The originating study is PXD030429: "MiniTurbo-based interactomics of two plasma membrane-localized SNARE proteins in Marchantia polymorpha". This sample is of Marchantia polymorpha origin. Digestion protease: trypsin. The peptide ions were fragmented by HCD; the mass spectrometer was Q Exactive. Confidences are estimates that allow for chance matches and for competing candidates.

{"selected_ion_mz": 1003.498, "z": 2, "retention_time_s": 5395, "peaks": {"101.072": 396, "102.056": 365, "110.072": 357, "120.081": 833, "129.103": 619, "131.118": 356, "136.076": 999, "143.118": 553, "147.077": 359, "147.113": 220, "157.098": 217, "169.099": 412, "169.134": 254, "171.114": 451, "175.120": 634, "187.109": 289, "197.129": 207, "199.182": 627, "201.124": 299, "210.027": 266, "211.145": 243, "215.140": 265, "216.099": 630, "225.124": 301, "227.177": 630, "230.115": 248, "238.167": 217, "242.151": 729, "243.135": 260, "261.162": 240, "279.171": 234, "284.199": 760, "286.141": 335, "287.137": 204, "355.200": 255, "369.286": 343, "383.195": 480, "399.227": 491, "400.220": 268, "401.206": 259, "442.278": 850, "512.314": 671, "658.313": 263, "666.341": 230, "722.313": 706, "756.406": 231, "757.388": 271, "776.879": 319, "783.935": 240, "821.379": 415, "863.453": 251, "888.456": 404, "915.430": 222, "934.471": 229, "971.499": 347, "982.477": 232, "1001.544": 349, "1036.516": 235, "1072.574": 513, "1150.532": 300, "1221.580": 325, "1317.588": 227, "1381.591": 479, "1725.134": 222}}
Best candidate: ILGLDIC(cam)ADTLVGDDM(ox)IR, probability 0.99
Modifications: carbamidomethylation on C7 and oxidation on M16
Theoretical neutral mass: 2004.9860 Da
Bonds covered: 11 of 17
Measured neutral mass: 2004.981 Da
Fragment ions: [(175.120, "y1"), (722.313, "y6"), (821.379, "y7"), (934.471, "y8"), (1150.532, "y10"), (1221.580, "y11"), (1381.591, "y12"), (227.177, "b2"), (284.199, "b3"), (512.314, "b5"), (971.499, "b9"), (757.388, "y7-CH4SO"), (199.182, "a2"), (286.141, "internal GLD"), (399.227, "internal LGLD"), (401.206, "internal ADTL")]